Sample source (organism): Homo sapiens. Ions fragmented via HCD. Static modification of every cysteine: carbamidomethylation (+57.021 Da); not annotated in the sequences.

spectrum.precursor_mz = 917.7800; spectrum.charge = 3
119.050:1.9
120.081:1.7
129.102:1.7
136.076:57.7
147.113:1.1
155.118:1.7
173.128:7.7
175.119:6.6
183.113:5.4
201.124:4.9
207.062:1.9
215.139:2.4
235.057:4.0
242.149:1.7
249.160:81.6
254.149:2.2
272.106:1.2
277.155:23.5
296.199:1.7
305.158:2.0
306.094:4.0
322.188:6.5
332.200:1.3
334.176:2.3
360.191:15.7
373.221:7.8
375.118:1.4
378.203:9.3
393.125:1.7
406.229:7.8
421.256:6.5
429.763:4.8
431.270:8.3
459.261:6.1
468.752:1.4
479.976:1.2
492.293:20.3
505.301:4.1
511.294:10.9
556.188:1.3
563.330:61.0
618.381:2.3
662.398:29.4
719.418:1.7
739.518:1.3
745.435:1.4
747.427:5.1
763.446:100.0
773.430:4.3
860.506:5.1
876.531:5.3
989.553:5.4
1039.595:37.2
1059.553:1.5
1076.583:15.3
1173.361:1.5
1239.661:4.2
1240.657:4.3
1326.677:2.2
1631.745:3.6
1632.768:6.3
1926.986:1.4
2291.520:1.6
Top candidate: DAKN[Deamidated]MMAACDPRHGRYLTVAAVFR
Reliability: 85%
Alternatives: nothing close
Modifications: deamidation on N4; Calculated monoisotopic mass: 2750.3203 Da; Error: -0.8 ppm
Explained peaks:
120.081  F immonium
136.076  Y immonium
173.128  internal TV-CO
175.119  y1
183.113  internal TV-H2O
201.124  internal TV
215.139  internal LT
242.149  internal VAA
249.160  internal YL-CO
277.155  internal YL
305.158  y2-NH3
322.188  y2
360.191  internal YLT-H2O
373.221  y7-H2O(2+)
378.203  internal YLT
421.256  y3
429.763  y8-H2O(2+)
492.293  y4
511.294  y9-H2O(2+)
563.330  y5
662.398  y6
745.435  y7-H2O
763.446  y7
876.531  y8
1039.595  y9